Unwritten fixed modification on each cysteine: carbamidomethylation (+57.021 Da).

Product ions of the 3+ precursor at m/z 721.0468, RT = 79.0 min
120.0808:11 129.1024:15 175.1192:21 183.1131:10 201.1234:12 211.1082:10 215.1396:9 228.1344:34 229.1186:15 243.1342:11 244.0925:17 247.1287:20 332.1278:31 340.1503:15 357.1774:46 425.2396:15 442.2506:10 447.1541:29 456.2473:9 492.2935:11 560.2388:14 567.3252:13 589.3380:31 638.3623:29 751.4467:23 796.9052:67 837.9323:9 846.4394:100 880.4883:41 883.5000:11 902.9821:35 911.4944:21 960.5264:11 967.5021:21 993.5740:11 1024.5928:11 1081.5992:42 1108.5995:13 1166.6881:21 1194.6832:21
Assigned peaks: 175.1192 y1 +R, 492.2935 y4 +VFA, 589.3380 y10++, 796.9052 y14++, 846.4394 y15++ +V, 902.9821 y16++ +I, 967.5021 y17++ +E, 228.1344 b2 +LN, 357.1774 b3 +E, 960.5264 y8-NH3, 837.9323 y15-NH3++, 211.1082 b2-NH3, 340.1503 b3-NH3, 183.1131 int. TV-H2O, 201.1234 int. TV, 215.1396 int. EI-CO, 229.1186 int. EV, 243.1342 int. EI, 244.0925 int. NE, 456.2473 int. NEIV, 120.0808 imm F
Peptide matches:
#1 LNEIVGNEDTVSRLEVFAR - good
Mods: none
Elemental formula: C93H153N27O32
Calculated monoisotopic mass: 2160.1175 Da
Source protein: Replication factor C subunit 2 (RFC2, P35250)
Organism: Homo sapiens
Order taken from the database: L1-N2, G6-D9, T10-E15, V16-A18

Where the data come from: Species: Homo sapiens. Conditions of this sample: clinical group: histologically normal; time: fetal; material: liver; extract: basic reversed-phase peptide fractionation; method: basic reversed-phase fractionation, LTQ Orbitrap Elite; fraction: 22. Proteins were digested with trypsin. MS/MS fragmentation: HCD.